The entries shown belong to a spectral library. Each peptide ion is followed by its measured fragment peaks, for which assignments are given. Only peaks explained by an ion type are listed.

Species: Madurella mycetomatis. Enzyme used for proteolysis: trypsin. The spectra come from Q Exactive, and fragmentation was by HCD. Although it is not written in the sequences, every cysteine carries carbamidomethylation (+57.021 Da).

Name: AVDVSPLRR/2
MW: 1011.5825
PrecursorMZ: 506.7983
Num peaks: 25
143.12 100 a(2)
158.09 9 y(1)-NH3
171.11 51 b(2)
175.12 93 y(1)
187.11 36 int(VS)
215.10 20 int(VD)
262.67 11 y(4)-NH3^2+
271.18 30 y(4)^2+
286.14 66 b(3)
302.14 9 int(DVS)
314.70 30 y(5)^2+
355.23 10 y(6)-H2O^2+
364.23 84 y(6)^2+
367.25 14 int(PLR)
421.75 9 y(7)^2+
454.28 16 int(SPLR)
471.28 13 y(8)^2+
524.33 34 y(4)-NH3
541.36 28 y(4)
611.36 50 y(5)-NH3
628.39 29 y(5)
710.43 25 y(6)-NH3
727.45 14 y(6)
825.46 54 y(7)-NH3
842.48 15 y(7)
Confidence: near certain